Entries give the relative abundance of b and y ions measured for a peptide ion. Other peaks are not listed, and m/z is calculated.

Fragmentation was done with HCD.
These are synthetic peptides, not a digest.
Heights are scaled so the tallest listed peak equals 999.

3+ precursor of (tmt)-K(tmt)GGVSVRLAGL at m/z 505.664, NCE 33
132.102: 820 "y1";
189.123: 999 "y2";
260.160: 214 "y3";
294.218: 642 "b1²⁺";
322.728: 214 "b2²⁺";
351.239: 214 "b3²⁺";
400.773: 642 "b4²⁺";
444.289: 820 "b5²⁺";
493.824: 785 "b6²⁺";
529.346: 107 "y5";
692.445: 107 "b10²⁺";
715.446: 464 "y7";
814.515: 143 "y8";
871.536: 107 "y9";
928.557: 464 "y10"

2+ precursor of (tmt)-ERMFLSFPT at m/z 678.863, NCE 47
217.118: 999 "y2";
359.213: 180 "b1";
364.187: 20 "y3";
397.215: 180 "b4²⁺";
453.757: 90 "b5²⁺";
497.273: 120 "b6²⁺";
515.314: 180 "b2";
646.354: 70 "b3";
793.423: 160 "b4";
906.507: 80 "b5";
993.539: 80 "b6"

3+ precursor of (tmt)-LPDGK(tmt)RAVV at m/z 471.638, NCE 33
217.155: 20 "y2";
343.254: 150 "b1";
429.790: 999 "y6²⁺";
485.310: 40 "b5²⁺";
535.830: 180 "y8²⁺";
555.334: 380 "b3"

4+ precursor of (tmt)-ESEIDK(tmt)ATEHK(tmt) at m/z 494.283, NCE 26
257.171: 629 "y2²⁺";
321.692: 130 "y3²⁺";
372.216: 110 "y4²⁺";
376.276: 430 "y1";
391.245: 729 "y6³⁺";
467.282: 180 "y8³⁺";
513.335: 420 "y2";
533.619: 290 "b10³⁺";
575.287: 300 "b3";
580.832: 470 "b6²⁺";
616.350: 420 "b7²⁺";
642.377: 150 "y3";
643.877: 40 "y7²⁺";
666.874: 310 "b8²⁺";
731.396: 999 "b9²⁺";
743.425: 50 "y4";
803.398: 280 "b5"

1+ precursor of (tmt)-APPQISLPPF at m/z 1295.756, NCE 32
263.139: 100 "y2";
301.207: 190 "b1";
360.192: 330 "y3";
398.260: 90 "b2";
623.371: 240 "b4";
736.456: 280 "b5";
823.488: 999 "b6";
936.572: 899 "b7";
995.556: 290 "y9";
1033.624: 50 "b8"

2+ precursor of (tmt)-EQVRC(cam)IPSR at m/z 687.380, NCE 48
175.119: 999 "y1";
262.151: 80 "y2";
359.204: 819 "y3";
371.724: 320 "b4²⁺";
451.739: 130 "b5²⁺";
472.288: 130 "y4";
487.271: 769 "b2";
508.281: 120 "b6²⁺";
586.340: 370 "b3";
600.324: 60 "b8²⁺";
632.318: 170 "y5";
742.441: 100 "b4";
902.472: 60 "b5"

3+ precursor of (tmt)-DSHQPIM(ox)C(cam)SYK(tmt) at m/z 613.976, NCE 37
285.148: 80 "b3²⁺";
345.197: 110 "b1";
349.177: 999 "b4²⁺";
376.276: 280 "y1";
393.704: 20 "y4²⁺";
397.703: 180 "b5²⁺";
432.229: 200 "b2";
454.245: 130 "b6²⁺";
467.222: 50 "y5²⁺";
527.763: 50 "b7²⁺";
539.339: 290 "y2";
569.288: 689 "b3";
572.291: 90 "y7²⁺";
626.371: 380 "y3";
697.347: 609 "b4";
786.402: 440 "y4";
794.399: 20 "b5";
907.484: 30 "b6";
933.437: 160 "y5";
1046.521: 20 "y6";
1143.574: 40 "y7"

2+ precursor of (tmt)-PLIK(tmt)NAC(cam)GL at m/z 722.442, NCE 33
132.102: 20 "y1";
349.154: 130 "y3";
440.307: 500 "b2";
455.828: 400 "b4²⁺";
512.850: 480 "b5²⁺";
548.368: 659 "b6²⁺";
553.391: 450 "b3";
628.383: 999 "b7²⁺";
656.894: 599 "b8²⁺";
891.492: 470 "y6";
910.649: 70 "b4";
1004.576: 250 "y7";
1095.729: 80 "b6";
1117.660: 140 "y8"

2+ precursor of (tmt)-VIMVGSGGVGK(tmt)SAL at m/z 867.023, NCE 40
132.102: 20 "y1";
329.239: 999 "b1";
442.323: 789 "b2";
573.363: 739 "b3";
647.429: 80 "y4";
672.432: 380 "b4";
704.450: 240 "y5";
722.442: 50 "b11²⁺";
729.453: 100 "b5";
765.958: 20 "b12²⁺";
803.519: 50 "y6";
816.485: 70 "b6";
860.540: 90 "y7";
873.507: 60 "b7";
917.562: 100 "y8";
930.528: 140 "b8";
1004.594: 70 "y9";
1029.596: 50 "b9";
1061.615: 230 "y10";
1160.684: 100 "y11";
1291.724: 100 "y12";
1404.808: 50 "y13"

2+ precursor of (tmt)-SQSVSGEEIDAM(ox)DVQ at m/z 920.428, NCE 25
147.076: 519 "y1";
246.145: 250 "y2";
317.202: 30 "b1";
361.172: 90 "y3";
445.261: 100 "b2";
508.207: 110 "y4";
532.293: 90 "b3";
579.244: 70 "y5";
631.361: 619 "b4";
694.271: 40 "y6";
718.393: 310 "b5";
775.415: 90 "b6";
807.355: 30 "y7";
904.457: 500 "b7";
1033.500: 749 "b8";
1146.584: 999 "b9";
1261.611: 500 "b10";
1332.648: 430 "b11";
1479.683: 140 "b12";
1594.710: 120 "b13";
1693.779: 70 "b14"

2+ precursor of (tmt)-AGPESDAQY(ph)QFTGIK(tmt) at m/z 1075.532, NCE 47
301.207: 919 "b1";
358.229: 699 "b2";
376.276: 999 "y1";
455.282: 60 "b3";
489.360: 200 "y2";
546.381: 390 "y3";
584.324: 410 "b4";
647.429: 230 "y4";
671.356: 120 "b5";
786.383: 849 "b6";
794.497: 100 "y5";
857.420: 170 "b7";
985.479: 190 "b8"